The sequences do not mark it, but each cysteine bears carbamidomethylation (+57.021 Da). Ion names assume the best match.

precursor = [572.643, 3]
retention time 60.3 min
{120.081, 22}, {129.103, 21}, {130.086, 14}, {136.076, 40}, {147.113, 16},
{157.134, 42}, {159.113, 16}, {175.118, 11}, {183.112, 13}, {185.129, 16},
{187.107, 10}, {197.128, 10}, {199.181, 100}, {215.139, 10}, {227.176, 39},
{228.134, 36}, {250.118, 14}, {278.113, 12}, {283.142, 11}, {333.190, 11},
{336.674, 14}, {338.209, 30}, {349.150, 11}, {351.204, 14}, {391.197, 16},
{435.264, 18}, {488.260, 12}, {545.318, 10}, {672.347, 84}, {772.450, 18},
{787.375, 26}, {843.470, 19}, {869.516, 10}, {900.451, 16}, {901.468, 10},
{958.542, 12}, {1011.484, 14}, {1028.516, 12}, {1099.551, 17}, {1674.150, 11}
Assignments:
| m/z | ion |
|---|---|
| 120.081 | imm(F) |
| 129.103 | y1-H2O |
| 130.086 | y1-NH3 |
| 136.076 | imm(Y) |
| 147.113 | y1 |
| 187.107 | y2-NH3 |
| 199.181 | a2 |
| 227.176 | b2 |
| 228.134 | internal LN |
| 250.118 | internal NY-CO |
| 278.113 | internal NY |
| 333.190 | y3-H2O |
| 336.674 | y6++ |
| 349.150 | internal NYA |
| 351.204 | y3 |
| 391.197 | internal LNY |
| 488.260 | y4 |
| 672.347 | y6 |
| 787.375 | y7 |
| 900.451 | y8 |
| 1011.484 | y9-NH3 |
| 1028.516 | y9 |
| 1099.551 | y10 |
Hits:
#1 LILNYAQIDPSHFGK (99%)
Mods: none
Molecular formula: C80H122N20O22
Calculated mass: 1714.9043 Da
Explained intensity: 68%
Protein match: Protein 4.1 homolog (cora, Q9V8R9)
Residues: 1350-1364
Organism: Drosophila melanogaster
Order not shown by the fragments: L3-Y5, P10-S11, F13-G14

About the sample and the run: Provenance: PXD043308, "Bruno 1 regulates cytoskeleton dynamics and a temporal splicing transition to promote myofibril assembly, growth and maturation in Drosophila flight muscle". The sample derives from Drosophila melanogaster. Recorded for this sample: material: flight muscle. Proteolytic enzyme: trypsin. MS2 spectra: HCD, acquired on Q Exactive HF.